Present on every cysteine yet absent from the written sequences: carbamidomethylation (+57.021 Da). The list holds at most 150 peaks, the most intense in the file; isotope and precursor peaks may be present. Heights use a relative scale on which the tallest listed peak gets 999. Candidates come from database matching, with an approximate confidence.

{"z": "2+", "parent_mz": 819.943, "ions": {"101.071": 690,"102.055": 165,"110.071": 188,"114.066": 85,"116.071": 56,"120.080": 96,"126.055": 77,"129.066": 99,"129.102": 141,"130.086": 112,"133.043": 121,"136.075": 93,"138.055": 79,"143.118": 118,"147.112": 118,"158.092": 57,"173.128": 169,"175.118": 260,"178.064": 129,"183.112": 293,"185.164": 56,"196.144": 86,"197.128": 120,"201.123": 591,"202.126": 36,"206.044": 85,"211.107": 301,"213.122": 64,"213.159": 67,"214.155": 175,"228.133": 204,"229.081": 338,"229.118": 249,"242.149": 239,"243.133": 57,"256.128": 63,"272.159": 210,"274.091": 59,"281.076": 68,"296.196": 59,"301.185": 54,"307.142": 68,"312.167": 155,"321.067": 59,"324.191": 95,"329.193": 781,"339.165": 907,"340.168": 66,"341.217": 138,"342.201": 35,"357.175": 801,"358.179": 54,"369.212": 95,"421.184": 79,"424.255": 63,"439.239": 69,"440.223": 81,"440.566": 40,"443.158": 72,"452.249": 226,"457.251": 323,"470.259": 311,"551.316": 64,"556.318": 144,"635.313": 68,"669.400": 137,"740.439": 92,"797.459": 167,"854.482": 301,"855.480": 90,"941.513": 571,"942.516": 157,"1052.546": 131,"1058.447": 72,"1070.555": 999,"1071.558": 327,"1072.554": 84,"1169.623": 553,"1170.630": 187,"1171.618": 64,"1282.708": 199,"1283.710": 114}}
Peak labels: 101.071: imm. Q | 102.055: a1 | 158.092: y1-NH3 | 175.118: y1 | 185.164: internal LV-CO | 201.123: a2 | 202.126: a2 13C | 211.107: b2-H2O | 213.159: internal LV | 214.155: internal QL-CO | 228.133: internal VQ | 229.118: b2 | 242.149: internal QL | 312.167: y3-NH3 | 324.191: internal LVE-H2O | 329.193: y3 | 339.165: b3-H2O | 340.168: b3-H2O 13C | 341.217: internal VQL | 342.201: internal LVE | 357.175: b3 | 358.179: b3 13C | 439.239: y4-H2O | 440.223: y4-NH3 | 452.249: b4-H2O | 457.251: y4 | 470.259: b4 | 551.316: b5-H2O | 556.318: y5 | 669.400: y6 | 941.513: y10 | 942.516: y10 13C | 1052.546: y11-H2O | 1070.555: y11 | 1071.558: y11 13C | 1072.554: y11 13C2 | 1169.623: y12 | 1170.630: y12 13C | 1282.708: y13 | 1283.710: y13 13C
Top candidate: EVQLVETGGGLVQPGR [99%]
Modified residues: none | Molecular formula: C70H119N21O24 | Explained intensity: 70% | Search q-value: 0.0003 | Precursor neutral mass: 1637.871 Da | Residues whose order the peaks leave open: E1-V2, T7-G10, P14-G15

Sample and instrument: Sample from Rattus norvegicus. Scent marks, urine or clitoral gland extracts diluted in 25 mM ammonium bicarbonate, in-solution trypsin digestion; nanoLC C18 (50 cm) 3-40% acetonitrile gradient, Q Exactive or Q Exactive HF, DDA top-10 HCD, label-free quantification. Sample conditions: method: nanoLC-MS/MS, data-dependent acquisition, label-free. Enzymatic digestion was performed using trypsin.